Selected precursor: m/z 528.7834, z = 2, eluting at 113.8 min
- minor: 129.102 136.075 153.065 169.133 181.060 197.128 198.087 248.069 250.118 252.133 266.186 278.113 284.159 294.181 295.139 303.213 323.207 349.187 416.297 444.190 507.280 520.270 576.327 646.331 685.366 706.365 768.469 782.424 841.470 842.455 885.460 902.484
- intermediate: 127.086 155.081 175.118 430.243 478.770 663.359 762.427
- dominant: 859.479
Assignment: [Carbamyl]-GPPVSC[Carbamidomethyl]IKR
Est. probability: 80%
Annotation:
175.118: y1
303.213: y2
416.297: y3
576.327: y4
663.359: y5
762.427: y6
859.479: y7
430.243: y7^2
478.770: y8^2
198.087: b2
295.139: b3
646.331: y5-NH3
841.470: y7-H2O
842.455: y7-NH3
520.270: precursor-NH3^2
169.133: internal PV-CO
197.128: internal PV
248.069: internal SC[Carbamidomethyl]
284.159: internal PVS
294.181: internal PPV
444.190: internal PVSC[Carbamidomethyl]
685.366: internal PVSC[Carbamidomethyl]IK

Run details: The study covers Mycobacterium tuberculosis and Homo sapiens. Recorded for this sample: extract: FASP tryptic digest. Digest: trypsin. Recorded with HCD fragmentation (instrument: Q Exactive).